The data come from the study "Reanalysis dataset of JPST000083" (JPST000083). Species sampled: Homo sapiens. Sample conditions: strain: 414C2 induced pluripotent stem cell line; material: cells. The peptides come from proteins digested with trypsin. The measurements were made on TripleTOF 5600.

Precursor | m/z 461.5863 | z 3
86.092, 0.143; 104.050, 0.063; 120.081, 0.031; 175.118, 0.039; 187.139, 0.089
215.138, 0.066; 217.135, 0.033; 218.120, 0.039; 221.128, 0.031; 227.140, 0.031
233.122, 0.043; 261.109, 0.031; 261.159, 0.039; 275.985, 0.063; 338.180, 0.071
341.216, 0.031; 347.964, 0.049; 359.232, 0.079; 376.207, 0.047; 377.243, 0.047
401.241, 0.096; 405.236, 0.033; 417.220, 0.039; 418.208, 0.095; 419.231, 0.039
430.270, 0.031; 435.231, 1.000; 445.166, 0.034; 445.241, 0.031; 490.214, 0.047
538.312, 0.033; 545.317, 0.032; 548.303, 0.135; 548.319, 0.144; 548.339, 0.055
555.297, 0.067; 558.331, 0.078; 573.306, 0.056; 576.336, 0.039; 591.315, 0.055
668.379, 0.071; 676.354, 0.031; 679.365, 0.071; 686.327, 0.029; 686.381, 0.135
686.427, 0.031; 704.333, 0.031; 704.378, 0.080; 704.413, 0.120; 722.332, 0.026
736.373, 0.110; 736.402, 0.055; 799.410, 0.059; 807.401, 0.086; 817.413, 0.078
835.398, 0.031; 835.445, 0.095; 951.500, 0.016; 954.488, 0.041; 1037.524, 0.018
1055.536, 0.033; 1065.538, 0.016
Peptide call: TLITFAGMIPYR
Confidence in the match: 0.99
Modified residues: none
Molecular formula: C65H103N15O16S
Precursor mass error: -4.1 ppm
Bonds covered: 10 of 11
From protein: Nuclear pore complex protein Nup93 (NUP93, Q8N1F7)
Residues: 791-802
Protein's organism: Homo sapiens
Precursor neutral mass: 1381.737 Da
Assignments: 104.05 = Imm-M, 120.08 = Imm-F, 175.12 = y1, 215.14 = b2, 218.12 = y3++, 338.18 = y2, 417.22 = y3-H2O, 418.21 = y3-NH3, 435.23 = y3, 548.32 = y4, 548.34 = a5, 558.33 = b5-H2O, 576.34 = b5, 679.37 = y5, 686.38 = b7-H2O, 736.37 = y6, 817.41 = b8-H2O, 835.45 = b8, 954.49 = y8, 1037.52 = y9-H2O, 1055.54 = y9